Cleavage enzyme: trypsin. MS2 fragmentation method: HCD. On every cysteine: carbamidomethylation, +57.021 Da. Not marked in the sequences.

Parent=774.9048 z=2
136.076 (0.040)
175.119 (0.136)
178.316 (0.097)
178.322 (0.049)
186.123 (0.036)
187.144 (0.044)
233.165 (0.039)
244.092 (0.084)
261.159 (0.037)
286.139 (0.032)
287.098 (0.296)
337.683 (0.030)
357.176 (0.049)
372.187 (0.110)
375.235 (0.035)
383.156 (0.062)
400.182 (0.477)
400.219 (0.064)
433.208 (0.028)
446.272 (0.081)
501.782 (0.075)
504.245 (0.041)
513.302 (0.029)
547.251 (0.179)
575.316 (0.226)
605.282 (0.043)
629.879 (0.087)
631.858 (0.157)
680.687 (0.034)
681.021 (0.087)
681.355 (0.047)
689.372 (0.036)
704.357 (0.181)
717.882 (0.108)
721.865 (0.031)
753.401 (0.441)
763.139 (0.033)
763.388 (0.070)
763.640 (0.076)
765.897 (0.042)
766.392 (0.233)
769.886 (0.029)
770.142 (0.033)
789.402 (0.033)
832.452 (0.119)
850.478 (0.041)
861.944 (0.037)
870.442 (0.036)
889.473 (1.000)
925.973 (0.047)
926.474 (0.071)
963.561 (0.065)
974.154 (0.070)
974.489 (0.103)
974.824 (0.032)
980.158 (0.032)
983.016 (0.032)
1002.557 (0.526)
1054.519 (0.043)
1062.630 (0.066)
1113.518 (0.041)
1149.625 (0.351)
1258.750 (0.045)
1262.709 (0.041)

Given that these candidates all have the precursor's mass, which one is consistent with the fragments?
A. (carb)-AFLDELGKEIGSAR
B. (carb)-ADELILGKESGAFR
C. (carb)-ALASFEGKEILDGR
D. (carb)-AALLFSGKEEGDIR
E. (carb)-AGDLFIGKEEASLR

It is E, (carb)-AGDLFIGKEEASLR.

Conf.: 90%
Fragment assignments: 175.119 = y1, 186.123 = int. GK, 233.165 = int. LF-CO, 261.159 = int. LF, 286.139 = int. GDL, 287.098 = b3, 372.187 = a4, 375.235 = y3, 400.182 = b4, 433.208 = int. GDLF, 446.272 = y4, 501.782 = y9 2+, 547.251 = b5, 575.316 = y5, 631.858 = y11 2+, 689.372 = y12 2+, 704.357 = y6, 717.882 = y13 2+, 765.897 = precursor-H2O 2+, 766.392 = precursor-NH3 2+, 832.452 = y7, 889.473 = y8, 974.489 = b9, 1002.557 = y9, 1149.625 = y10, 1262.709 = y11